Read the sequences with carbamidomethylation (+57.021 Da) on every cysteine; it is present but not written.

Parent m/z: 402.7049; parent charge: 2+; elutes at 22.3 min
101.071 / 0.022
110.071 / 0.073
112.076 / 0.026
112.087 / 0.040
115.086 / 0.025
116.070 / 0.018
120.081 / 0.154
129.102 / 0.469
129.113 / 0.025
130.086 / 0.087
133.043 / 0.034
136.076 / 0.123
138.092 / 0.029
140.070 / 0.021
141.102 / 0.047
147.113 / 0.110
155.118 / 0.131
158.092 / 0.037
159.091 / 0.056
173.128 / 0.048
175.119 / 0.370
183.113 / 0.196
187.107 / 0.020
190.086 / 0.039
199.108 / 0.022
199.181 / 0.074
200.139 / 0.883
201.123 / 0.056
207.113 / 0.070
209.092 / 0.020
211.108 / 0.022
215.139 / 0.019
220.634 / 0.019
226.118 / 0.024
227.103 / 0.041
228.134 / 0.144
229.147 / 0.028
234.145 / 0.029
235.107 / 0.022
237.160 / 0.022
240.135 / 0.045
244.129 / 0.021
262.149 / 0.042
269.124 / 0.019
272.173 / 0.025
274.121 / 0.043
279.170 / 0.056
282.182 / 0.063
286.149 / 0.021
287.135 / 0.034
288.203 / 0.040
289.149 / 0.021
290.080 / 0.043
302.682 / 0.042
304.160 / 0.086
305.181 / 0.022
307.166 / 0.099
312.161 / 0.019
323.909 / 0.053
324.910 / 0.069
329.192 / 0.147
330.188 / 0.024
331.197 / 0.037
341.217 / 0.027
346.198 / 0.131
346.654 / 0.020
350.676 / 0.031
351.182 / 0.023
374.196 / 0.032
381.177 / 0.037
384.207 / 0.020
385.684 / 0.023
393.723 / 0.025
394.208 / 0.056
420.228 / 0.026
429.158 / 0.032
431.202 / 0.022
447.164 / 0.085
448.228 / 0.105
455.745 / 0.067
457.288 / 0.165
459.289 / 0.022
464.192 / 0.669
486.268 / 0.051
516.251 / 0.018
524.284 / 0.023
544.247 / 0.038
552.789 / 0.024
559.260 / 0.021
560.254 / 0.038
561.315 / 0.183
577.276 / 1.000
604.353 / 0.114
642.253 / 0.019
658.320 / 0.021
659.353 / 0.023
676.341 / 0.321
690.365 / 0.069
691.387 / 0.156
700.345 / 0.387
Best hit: NLICER 98%
Precursor error: -0.9 ppm
Measured neutral mass: 803.395 Da
Order not fixed by the main ion series: none
Assigned peaks:
112.087	immonium R-NH3
129.113	immonium R
133.043	immonium C(cam)
158.092	y1-NH3+
175.119	y1+
200.139	a2+
211.108	b2-NH3+
228.134	b2+
286.149	y2-H2O+
287.135	y2-NH3+
304.160	y2+
341.217	b3+
447.164	y3-NH3+
464.192	y3+
516.251	internal-LICE
559.260	y4-H2O+
560.254	y4-NH3+
577.276	y4+
690.365	y5+

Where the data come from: Recorded for this sample: run type: standard. Fragmentation: HCD. Source: synthetic peptides.